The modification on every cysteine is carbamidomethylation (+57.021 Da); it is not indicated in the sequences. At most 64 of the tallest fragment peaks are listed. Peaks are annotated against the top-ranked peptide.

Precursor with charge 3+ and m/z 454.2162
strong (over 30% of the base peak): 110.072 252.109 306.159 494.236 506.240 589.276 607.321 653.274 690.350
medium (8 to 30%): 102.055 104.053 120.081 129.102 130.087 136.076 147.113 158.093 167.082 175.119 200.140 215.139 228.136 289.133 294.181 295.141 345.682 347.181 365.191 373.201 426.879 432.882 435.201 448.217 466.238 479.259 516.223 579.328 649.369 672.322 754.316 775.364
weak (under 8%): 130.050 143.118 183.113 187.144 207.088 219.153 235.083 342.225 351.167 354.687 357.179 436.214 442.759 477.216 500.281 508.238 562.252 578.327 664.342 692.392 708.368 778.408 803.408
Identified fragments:
| m/z | ion |
|---|---|
| 175.119 | y1 |
| 306.159 | y2 |
| 435.201 | y3 |
| 506.240 | y4 |
| 653.274 | y5 |
| 754.316 | y6 |
| 252.109 | b2 |
| 365.191 | b3 |
| 494.236 | b4 |
| 607.321 | b5 |
| 708.368 | b6 |
| 354.687 | b6 2+ |
| 158.093 | y1-NH3 |
| 289.133 | y2-NH3 |
| 589.276 | y5-CH4SO |
| 803.408 | y7-CH4SO |
| 235.083 | b2-NH3 |
| 347.181 | b3-H2O |
| 345.682 | b6-H2O 2+ |
| 466.238 | a4 |
| 579.328 | a5 |
| 432.882 | precursor-CH4SO 3+ |
| 448.217 | precursor-H2O 3+ |
| 187.144 | int LT-CO |
| 200.140 | int NL-CO |
| 215.139 | int LT |
| 228.136 | int NL |
| 357.179 | int NLE |
| 102.055 | imm(E) |
| 104.053 | imm(M) |
| 110.072 | imm(H) |
Suggested sequence: HNLELTM[Oxidation]AEMR
Est. probability: 99%
Modified residues: oxidation on M7; Mass error: -0.5 ppm; Explained intensity: 69%; Cleavages seen: 9 of 10; Neutral mass: 1359.627 Da; Residues the ladder does not order: H1-N2

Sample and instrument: The sample was obtained from Homo sapiens. The proteins were cleaved with trypsin. Ion dissociation was performed by HCD.